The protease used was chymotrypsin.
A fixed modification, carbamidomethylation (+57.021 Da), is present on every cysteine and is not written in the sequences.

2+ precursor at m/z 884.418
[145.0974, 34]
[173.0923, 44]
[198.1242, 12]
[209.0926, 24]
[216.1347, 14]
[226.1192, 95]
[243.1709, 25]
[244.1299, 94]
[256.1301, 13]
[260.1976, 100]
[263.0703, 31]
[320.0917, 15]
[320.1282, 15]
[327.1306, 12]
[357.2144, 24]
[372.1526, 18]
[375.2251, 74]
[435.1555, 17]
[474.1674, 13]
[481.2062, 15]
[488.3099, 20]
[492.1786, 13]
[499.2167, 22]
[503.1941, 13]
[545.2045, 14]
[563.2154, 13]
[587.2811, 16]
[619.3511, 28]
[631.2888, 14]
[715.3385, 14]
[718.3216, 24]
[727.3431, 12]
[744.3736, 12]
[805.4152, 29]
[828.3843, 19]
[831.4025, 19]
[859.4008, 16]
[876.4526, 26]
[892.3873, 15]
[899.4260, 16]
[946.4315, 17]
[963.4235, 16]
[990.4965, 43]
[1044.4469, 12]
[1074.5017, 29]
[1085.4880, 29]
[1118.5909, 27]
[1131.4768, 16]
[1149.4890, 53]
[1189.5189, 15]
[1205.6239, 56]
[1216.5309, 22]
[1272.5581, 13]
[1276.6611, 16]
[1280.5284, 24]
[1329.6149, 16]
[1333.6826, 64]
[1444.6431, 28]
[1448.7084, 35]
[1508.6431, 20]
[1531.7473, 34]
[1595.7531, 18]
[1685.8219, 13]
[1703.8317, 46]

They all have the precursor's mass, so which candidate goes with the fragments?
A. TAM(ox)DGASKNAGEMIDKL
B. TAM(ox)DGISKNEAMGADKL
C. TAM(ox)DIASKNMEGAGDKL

Pick A, TAM(ox)DGASKNAGEMIDKL.

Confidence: 0.99
Peak assignments: 145.0974 a2 | 173.0923 b2 | 198.1242 internal SK-H2O | 216.1347 internal SK | 243.1709 y2-NH3 | 244.1299 internal DK | 256.1301 b3-CH4SO | 260.1976 y2 | 263.0703 internal M(ox)D | 320.0917 internal M(ox)DG | 320.1282 b3 | 357.2144 y3-H2O | 372.1526 internal NAGE | 375.2251 y3 | 435.1555 b4 | 474.1674 b5-H2O | 488.3099 y4 | 492.1786 b5 | 499.2167 b6-CH4SO | 545.2045 b6-H2O | 563.2154 b6 | 619.3511 y5 | 805.4152 y7 | 828.3843 b9-CH4SO | 876.4526 y8 | 892.3873 b9 | 899.4260 b10-CH4SO | 963.4235 b10 | 990.4965 y9 | 1085.4880 b12-CH4SO | 1118.5909 y10 | 1131.4768 b12-H2O | 1149.4890 b12 | 1205.6239 y11 | 1216.5309 b13-CH4SO | 1276.6611 y12 | 1280.5284 b13 | 1329.6149 b14-CH4SO | 1333.6826 y13 | 1444.6431 b15-CH4SO | 1448.7084 y14 | 1508.6431 b15 | 1531.7473 y15-CH4SO | 1595.7531 y15